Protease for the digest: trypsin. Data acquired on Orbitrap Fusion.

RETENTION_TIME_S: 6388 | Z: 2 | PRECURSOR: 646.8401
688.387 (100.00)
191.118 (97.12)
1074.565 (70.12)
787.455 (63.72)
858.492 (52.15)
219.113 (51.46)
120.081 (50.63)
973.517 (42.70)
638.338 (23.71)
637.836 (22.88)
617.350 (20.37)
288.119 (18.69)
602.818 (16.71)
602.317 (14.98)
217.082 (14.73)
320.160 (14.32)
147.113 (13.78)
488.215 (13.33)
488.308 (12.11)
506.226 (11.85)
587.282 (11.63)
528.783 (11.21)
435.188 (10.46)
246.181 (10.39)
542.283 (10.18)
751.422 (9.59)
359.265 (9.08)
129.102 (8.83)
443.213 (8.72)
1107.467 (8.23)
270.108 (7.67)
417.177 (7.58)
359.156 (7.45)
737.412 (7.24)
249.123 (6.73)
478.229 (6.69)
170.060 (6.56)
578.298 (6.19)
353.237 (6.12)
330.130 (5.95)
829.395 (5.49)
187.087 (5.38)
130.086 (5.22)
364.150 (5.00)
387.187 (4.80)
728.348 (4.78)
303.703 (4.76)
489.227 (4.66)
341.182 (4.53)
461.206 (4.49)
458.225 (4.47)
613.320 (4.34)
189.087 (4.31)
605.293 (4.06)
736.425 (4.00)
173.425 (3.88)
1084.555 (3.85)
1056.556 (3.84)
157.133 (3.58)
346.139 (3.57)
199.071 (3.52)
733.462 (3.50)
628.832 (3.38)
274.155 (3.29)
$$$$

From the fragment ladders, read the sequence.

From precursor m/z 646.8401 and charge 2+, the neutral mass comes to 1291.666 Da.

For the y series, read from the C-terminus and start from water plus a proton (19.018):
y1 147.113: +128.095 = K
y2 246.181: +99.068 = V
y3 359.265: +113.084 = L/I
y4 488.308: +129.043 = E
y5 617.350: +129.042 = E
y6 688.387: +71.037 = A
y7 787.455: +99.068 = V
y8 858.492: +71.037 = A
y9 973.517: +115.025 = D
y10 1074.565: +101.048 = T
Delta (MH+ - last y): 218.11 = a gap (could be A + F, in either order)

We read the b series from the N-terminus, starting from a proton (1.007):
b2 219.113: +218.106 = a gap (could be A + F, in either order)
b3 320.160: +101.047 = T
b4 435.188: +115.028 = D
b5 506.226: +71.038 = A
b6 605.293: +99.067 = V

Reading, N- to C-terminus: [218.106]TDAVAEELVK (unresolved stretches are given as masses). Read L as L or I.

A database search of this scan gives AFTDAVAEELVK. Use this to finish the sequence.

218.106 Da is AF, whose residues add up to 218.106.
The peptide's calculated mass is 1291.666 Da.

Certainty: confident
Peak labels: 688.39 -> y6 | 191.12 -> a2 | 1074.57 -> y10 | 787.46 -> y7 | 858.49 -> y8 | 219.11 -> b2 | 120.08 -> imm(F) | 973.52 -> y9 | 638.34 -> p-H2O²⁺+i | 637.84 -> p-H2O²⁺ | 617.35 -> y5 | 288.12 -> int. TDA | 602.82 -> y11-H2O²⁺+i | 602.32 -> y11-H2O²⁺ | 217.08 -> int. TD | 320.16 -> b3 | 147.11 -> y1 | 488.22 -> b5-H2O | 488.31 -> y4 | 506.23 -> b5 | 587.28 -> b6-H2O | 528.78 -> y10-H2O²⁺ | 435.19 -> b4 | 246.18 -> y2 | 359.27 -> y3 | 129.10 -> y1-H2O | 443.21 -> int. AEEL | 270.11 -> int. TDA-H2O | 417.18 -> b4-H2O | 249.12 -> int. FT | 478.23 -> a5 | 330.13 -> int. AEE | 130.09 -> y1-NH3 | 364.15 -> int. FTD | 387.19 -> int. TDAV | 189.09 -> int. TD-CO | 605.29 -> b6 | 1056.56 -> y10-H2O | 346.14 -> int. FTD-H2O | 199.07 -> int. TD-H2O